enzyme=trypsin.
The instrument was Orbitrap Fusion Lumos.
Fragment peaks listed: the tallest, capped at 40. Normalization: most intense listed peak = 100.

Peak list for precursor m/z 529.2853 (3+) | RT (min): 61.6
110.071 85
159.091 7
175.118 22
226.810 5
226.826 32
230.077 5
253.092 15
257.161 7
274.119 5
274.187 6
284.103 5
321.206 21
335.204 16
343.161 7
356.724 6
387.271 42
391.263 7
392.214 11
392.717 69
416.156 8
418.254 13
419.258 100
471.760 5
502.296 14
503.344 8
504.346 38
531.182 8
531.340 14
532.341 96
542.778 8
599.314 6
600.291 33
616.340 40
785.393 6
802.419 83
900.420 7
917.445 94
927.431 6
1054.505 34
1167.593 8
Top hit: (+304.21)-NIHDWNDLVR
Est. probability: 99%
Formula: C64[13C]7H109N19[15N]2O20
Theoretical neutral mass: 1584.8333 Da
Mass error: +0.5 ppm
Explained intensity: 87%
Backbone bonds with an ion: 9 of 9
Precursor neutral mass: 1584.834 Da
Residues the ladder does not order: none
Peak identities:
110.071 85 imm H
159.091 7 imm W
175.118 22 y(1)
226.810 5 unknown
226.826 32 unknown
230.077 5 int(ND)
253.092 15 int(HD)
257.161 7 y(2)-17
274.119 5 unknown
274.187 6 y(2)
284.103 5 unknown
321.206 21 unknown
335.204 16 b(3)^2+
343.161 7 int(NDL)
356.724 6 unknown
387.271 42 y(3)
391.263 7 a(1)
392.214 11 unknown
392.717 69 b(4)^2+
416.156 8 int(DWN)
418.254 13 unknown
419.258 100 b(1)
471.760 5 unknown
502.296 14 y(4)
503.344 8 unknown
504.346 38 a(2)
531.182 8 int(DWND)
531.340 14 unknown
532.341 96 b(2)
542.778 8 b(6)^2+
599.314 6 y(5)-17
600.291 33 b(7)^2+
616.340 40 y(5)
785.393 6 y(6)-17
802.419 83 y(6)
900.420 7 y(7)-17
917.445 94 y(7)
927.431 6 unknown
1054.505 34 y(8)
1167.593 8 y(9)